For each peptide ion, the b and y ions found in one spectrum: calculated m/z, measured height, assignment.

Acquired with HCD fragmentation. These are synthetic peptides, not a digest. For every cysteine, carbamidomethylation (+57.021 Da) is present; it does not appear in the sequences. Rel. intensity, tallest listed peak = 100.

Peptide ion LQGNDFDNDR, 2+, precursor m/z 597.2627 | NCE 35
1080.434  3 <y9> / 952.375  100 <y8> / 895.354  10 <y7> / 781.311  12 <y6> / 666.284  30 <y5> / 540.721  3 <y9^2+>
519.216  21 <y4> / 404.189  26 <y3> / 299.171  4 <b3> / 290.146  3 <y2> / 242.150  28 <b2> / 175.119  21 <y1>

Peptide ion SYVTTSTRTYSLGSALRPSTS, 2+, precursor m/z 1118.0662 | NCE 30
1075.574  82 <y11> / 1074.550  16 <y20^2+> / 1065.545  8 <b20^2+> / 988.542  11 <y10> / 922.979  10 <b17^2+> / 896.447  7 <b8>
875.458  26 <y9> / 731.405  12 <y7> / 547.283  6 <y5> / 451.219  12 <b4> / 391.182  44 <y4> / 350.171  37 <b3>
251.103  100 <b2> / 207.098  9 <y2>

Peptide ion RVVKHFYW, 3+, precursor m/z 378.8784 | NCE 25
780.383  2 <y5> / 767.468  3 <b6> / 652.288  2 <y4> / 620.399  10 <b5> / 483.340  19 <b4> / 465.769  100 <b7^2+>
384.237  67 <b6^2+> / 368.160  12 <y2> / 355.245  13 <b3> / 310.703  11 <b5^2+> / 256.177  6 <b2> / 205.097  51 <y1>

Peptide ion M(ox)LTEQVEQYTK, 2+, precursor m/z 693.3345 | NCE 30
1238.626  8 <y10> / 1138.509  1 <b9> / 1125.542  100 <y9> / 1024.495  50 <y8> / 975.445  3 <b8> / 895.452  31 <y7>
847.387  3 <b7> / 767.393  36 <y6> / 718.344  5 <b6> / 668.325  35 <y5> / 619.276  5 <b5> / 563.275  4 <y9^2+>
539.282  17 <y4> / 491.217  5 <b4> / 411.224  18 <y3> / 362.174  18 <b3> / 261.127  71 <b2> / 248.160  15 <y2>
147.113  7 <y1>

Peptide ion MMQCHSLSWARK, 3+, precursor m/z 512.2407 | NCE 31
1144.568  5 <y9> / 984.537  11 <y8> / 888.352  1 <b7> / 847.478  21 <y7> / 775.268  2 <b6> / 760.446  12 <y6>
702.337  100 <y11^2+> / 688.236  1 <b5> / 647.362  37 <y5> / 636.817  39 <y10^2+> / 572.788  34 <y9^2+> / 560.330  15 <y4>
551.177  1 <b4> / 492.772  16 <y8^2+> / 444.680  1 <b7^2+> / 424.243  2 <y7^2+> / 391.147  3 <b3> / 388.138  4 <b6^2+>
380.727  1 <y6^2+> / 374.251  10 <y3> / 344.622  2 <b5^2+> / 324.185  5 <y5^2+> / 303.214  3 <y2> / 280.669  2 <y4^2+>
263.088  12 <b2> / 147.113  8 <y1>

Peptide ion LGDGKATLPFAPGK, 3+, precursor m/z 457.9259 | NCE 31
901.514  5 <y9> / 830.477  7 <y8> / 756.425  20 <b8> / 729.429  4 <y7> / 643.341  28 <b7> / 629.843  21 <y13^2+>
616.345  70 <y6> / 601.332  7 <y12^2+> / 543.819  7 <y11^2+> / 542.293  9 <b6> / 519.293  24 <y5> / 372.224  33 <y4>
365.218  6 <y7^2+> / 343.161  3 <b4> / 308.676  81 <y6^2+> / 301.187  100 <y3> / 286.140  5 <b3> / 204.134  11 <y2>
171.113  18 <b2> / 147.113  27 <y1>

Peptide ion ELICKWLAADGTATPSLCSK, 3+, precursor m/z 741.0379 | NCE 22
1200.608  5 <b10> / 1136.525  5 <y11> / 1085.581  5 <b9> / 1021.498  13 <y10> / 1014.544  5 <b8> / 989.990  11 <y18^2+>
964.477  7 <y9> / 943.507  10 <b7> / 933.448  10 <y17^2+> / 863.429  33 <y8> / 792.392  49 <y7> / 765.885  10 <b14^2+>
715.361  5 <b13^2+> / 691.344  100 <y6> / 679.842  9 <b12^2+> / 644.344  4 <b5> / 639.803  4 <y13^2+> / 629.318  7 <b11^2+>
600.808  9 <b10^2+> / 594.292  8 <y5> / 543.294  6 <b9^2+> / 516.249  3 <b4> / 507.776  4 <b8^2+> / 507.260  4 <y4>
396.700  11 <y7^2+> / 394.175  5 <y3> / 356.218  5 <b3> / 346.176  24 <y6^2+> / 243.134  19 <b2> / 234.145  4 <y2>
147.113  7 <y1>

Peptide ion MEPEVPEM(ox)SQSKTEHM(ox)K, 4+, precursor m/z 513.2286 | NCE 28
846.882  8 <y14^2+> / 782.361  22 <y13^2+> / 732.827  100 <y12^2+> / 683.307  7 <b6> / 661.297  16 <y5> / 619.779  32 <y10^2+>
597.275  84 <y15^3+> / 586.255  29 <b15^3+> / 586.254  29 <b5> / 546.261  23 <y9^2+> / 488.887  98 <y12^3+> / 487.186  29 <b4>
438.716  5 <y7^2+> / 431.207  7 <y3> / 413.522  6 <y10^3+> / 294.148  10 <y2> / 261.090  47 <b2> / 147.113  20 <y1>

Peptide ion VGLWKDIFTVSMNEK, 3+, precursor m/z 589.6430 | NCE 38
1183.566  7 <y10> / 1068.539  2 <y9> / 1060.583  2 <b9> / 959.535  7 <b8> / 955.455  9 <y8> / 812.466  22 <b7>
808.387  28 <y7> / 707.339  36 <y6> / 699.382  27 <b6> / 608.271  100 <y5> / 584.355  6 <b5> / 521.239  27 <y4>
456.261  13 <b4> / 390.198  42 <y3> / 354.173  4 <y6^2+> / 350.195  1 <b6^2+> / 276.155  22 <y2> / 270.181  7 <b3>
157.097  15 <b2> / 147.113  26 <y1>

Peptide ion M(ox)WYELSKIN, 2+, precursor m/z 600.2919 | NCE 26
1067.523  14 <b8> / 1052.541  16 <y8> / 954.439  23 <b7> / 866.462  100 <y7> / 826.344  18 <b6> / 739.312  11 <b5>
703.398  72 <y6> / 626.228  34 <b4> / 574.356  41 <y5> / 497.185  52 <b3> / 461.272  55 <y4> / 374.240  24 <y3>
334.122  86 <b2> / 246.145  24 <y2> / 133.061  40 <y1>

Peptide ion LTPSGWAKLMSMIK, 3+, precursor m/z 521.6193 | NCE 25
1251.659  1 <y11> / 1164.627  1 <y10> / 921.526  1 <y8> / 850.489  1 <y7> / 725.383  4 <y13^2+> / 722.394  2 <y6>
674.859  100 <y12^2+> / 626.333  5 <y11^2+> / 609.310  1 <y5> / 582.817  3 <y10^2+> / 478.269  1 <y4> / 456.245  1 <b5>
361.701  1 <y6^2+> / 260.197  1 <y2> / 215.139  17 <b2> / 147.113  2 <y1>

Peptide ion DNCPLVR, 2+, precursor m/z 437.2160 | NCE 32
644.355  36 <y5> / 484.324  100 <y4> / 390.108  7 <b3> / 387.271  22 <y3> / 322.681  7 <y5^2+> / 274.187  14 <y2>
242.666  9 <y4^2+> / 230.077  23 <b2> / 175.119  25 <y1>